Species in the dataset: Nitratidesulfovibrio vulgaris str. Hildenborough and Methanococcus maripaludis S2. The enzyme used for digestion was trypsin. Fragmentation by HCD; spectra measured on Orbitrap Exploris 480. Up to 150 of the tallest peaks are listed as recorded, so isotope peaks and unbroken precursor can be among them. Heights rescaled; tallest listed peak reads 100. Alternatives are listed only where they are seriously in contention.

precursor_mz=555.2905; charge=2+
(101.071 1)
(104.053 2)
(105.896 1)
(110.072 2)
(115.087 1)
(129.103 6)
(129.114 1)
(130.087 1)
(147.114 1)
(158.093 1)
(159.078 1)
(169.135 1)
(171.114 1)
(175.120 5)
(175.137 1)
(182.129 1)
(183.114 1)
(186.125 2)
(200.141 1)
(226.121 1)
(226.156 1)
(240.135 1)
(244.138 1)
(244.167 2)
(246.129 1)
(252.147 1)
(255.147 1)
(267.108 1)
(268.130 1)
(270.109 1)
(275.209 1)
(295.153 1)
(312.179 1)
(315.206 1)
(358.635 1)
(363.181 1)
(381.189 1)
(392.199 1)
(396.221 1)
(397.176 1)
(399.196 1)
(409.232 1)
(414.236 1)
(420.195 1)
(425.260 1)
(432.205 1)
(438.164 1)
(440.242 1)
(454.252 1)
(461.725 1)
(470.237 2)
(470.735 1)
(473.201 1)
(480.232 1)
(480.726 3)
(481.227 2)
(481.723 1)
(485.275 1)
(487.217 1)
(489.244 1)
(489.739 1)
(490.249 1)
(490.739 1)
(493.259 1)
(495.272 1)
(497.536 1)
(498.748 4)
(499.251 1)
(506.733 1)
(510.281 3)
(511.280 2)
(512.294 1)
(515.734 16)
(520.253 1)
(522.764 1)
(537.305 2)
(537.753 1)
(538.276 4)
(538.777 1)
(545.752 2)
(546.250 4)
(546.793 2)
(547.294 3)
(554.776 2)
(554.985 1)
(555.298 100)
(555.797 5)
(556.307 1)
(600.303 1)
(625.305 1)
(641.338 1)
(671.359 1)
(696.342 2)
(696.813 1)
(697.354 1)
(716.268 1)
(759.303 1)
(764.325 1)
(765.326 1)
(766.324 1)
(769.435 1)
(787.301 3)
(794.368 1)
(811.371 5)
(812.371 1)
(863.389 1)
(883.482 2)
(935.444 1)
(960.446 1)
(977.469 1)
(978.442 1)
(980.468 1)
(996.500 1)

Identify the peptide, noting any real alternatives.
LGKDADTPHR
Probability: 0.99

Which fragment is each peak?
175.120 -> y(1), 312.179 -> y(2), 409.232 -> y(3), 510.281 -> y(4), 625.305 -> y(5), 696.342 -> y(6), 811.371 -> y(7), 470.237 -> y(8)^2, 996.500 -> y(9), 498.748 -> y(9)^2, 171.114 -> b(2), 414.236 -> b(4), 485.275 -> b(5), 600.303 -> b(6), 158.093 -> y(1)-NH3, 295.153 -> y(2)-NH3, 493.259 -> y(4)-NH3, 461.725 -> y(8)-NH3^2, 489.739 -> y(9)-H2O^2, 396.221 -> b(4)-H2O, 110.072 -> imm(H), 129.114 -> imm(R), 470.735 -> y(8)^2 iso1, 499.251 -> y(9)^2 iso1, 511.280 -> y(4) iso1, 812.371 -> y(7) iso1

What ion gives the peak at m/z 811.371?
That peak, m/z 811.371, is y(7): the last 7 residues (DADTPHR), charge 1+.

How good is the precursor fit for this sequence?
The computed m/z is 555.2885; the error is therefore +3.5 ppm.

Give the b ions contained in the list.
b2, b4, b5 and b6.